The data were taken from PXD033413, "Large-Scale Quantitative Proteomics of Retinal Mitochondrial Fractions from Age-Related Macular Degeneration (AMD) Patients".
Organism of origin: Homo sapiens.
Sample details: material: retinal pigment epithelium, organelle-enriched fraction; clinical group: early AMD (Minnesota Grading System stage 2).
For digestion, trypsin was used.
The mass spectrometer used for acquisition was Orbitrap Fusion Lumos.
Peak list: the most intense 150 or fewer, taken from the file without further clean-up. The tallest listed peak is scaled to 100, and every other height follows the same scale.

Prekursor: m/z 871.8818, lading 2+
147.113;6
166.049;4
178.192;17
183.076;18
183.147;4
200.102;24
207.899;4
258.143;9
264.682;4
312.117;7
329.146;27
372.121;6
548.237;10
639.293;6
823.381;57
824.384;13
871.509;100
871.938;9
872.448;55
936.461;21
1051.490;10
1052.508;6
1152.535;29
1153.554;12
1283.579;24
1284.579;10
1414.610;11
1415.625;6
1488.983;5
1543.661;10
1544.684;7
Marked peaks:
ion	m/z
y1 +K	147.113
y5	639.293
y7 +PS	823.381
y8 +L	936.461
y9 +D	1051.490
y10 +T	1152.535
y11 +M	1283.579
y12 +M	1414.610
y13 +E	1543.661
b2 +AQ	200.102
b3 +E	329.146
y2-H2O	258.143
b2-NH3	183.076
b3-NH3	312.117
int PSSFE	548.237
y7+i	824.384
y11+i	1284.579
y12+i	1415.625
What it could be: {"AQEMMTDLPSSFEEK": "99%"}
Elemental formula: C73H115N17O28S2
Theoretical neutral mass: 1741.7539 Da
Matched intensity: 56%
Cleavages seen: 9 of 14
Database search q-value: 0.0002
Protein match: Sterol carrier protein 2 (SCP2, P22307)
Termini: one end was not made by the enzyme
Order not fixed by the main ion series: A1-Q2, P9-S10, S11-E14